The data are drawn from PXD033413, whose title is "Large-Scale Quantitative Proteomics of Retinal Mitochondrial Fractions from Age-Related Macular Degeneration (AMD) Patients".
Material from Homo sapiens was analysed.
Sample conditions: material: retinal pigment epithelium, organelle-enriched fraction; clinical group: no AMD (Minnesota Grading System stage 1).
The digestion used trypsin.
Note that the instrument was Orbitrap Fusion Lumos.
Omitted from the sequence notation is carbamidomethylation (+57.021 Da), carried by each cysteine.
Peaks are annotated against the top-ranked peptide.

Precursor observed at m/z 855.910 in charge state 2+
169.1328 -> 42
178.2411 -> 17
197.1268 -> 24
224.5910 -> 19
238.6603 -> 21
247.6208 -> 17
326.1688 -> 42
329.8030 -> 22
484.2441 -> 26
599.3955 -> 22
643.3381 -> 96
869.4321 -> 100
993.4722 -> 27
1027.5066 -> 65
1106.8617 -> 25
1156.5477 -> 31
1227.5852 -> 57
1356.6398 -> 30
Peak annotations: y7 (643.34), y9 +PE (869.43), y11 +GT (1027.51), y12 +E (1156.55), y13 +A (1227.59), y14 +E (1356.64), b5 (484.24), int(PV-CO) (169.13), int(PV) (197.13), int(PVE) (326.17)
Possible peptides:
1. ASPVEAEGTPEPGAEAAK (prob. 0.90)
Chemical formula: C72H115N19O29
Share of listed intensity explained: 75%
Source protein: Membrane-associated phosphatidylinositol transfer protein 1 (PITPNM1, O00562)
Residues: 381-398
Species: Homo sapiens
Measured neutral mass: 1709.805 Da
Termini: one end was not made by the enzyme
Order not fixed by the main ion series: A1-V4, G8-T9, P10-E11, P12-K18